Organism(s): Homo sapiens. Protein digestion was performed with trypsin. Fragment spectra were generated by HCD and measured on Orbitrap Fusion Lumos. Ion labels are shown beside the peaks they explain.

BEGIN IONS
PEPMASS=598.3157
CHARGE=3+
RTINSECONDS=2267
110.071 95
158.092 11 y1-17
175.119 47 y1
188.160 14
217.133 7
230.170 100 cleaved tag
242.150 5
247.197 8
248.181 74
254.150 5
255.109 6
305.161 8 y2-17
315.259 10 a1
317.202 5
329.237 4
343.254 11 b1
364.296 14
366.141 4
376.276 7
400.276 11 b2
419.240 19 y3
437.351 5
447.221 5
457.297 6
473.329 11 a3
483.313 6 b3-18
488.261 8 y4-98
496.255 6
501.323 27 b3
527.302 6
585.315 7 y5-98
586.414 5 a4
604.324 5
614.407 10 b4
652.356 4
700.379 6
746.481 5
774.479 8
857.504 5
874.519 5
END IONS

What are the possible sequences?
[TMT6plex]-IGTLQDRPPS[Phospho]PFR
Probability correct: 99%

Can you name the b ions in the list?
b1, b2, b3 and b4.

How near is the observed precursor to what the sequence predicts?
theoretical_mz=598.3151; error=+0.9 ppm.

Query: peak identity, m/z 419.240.
m/z 419.240 is labelled y3, which refers to the last 3 residues (PFR), charge 1+.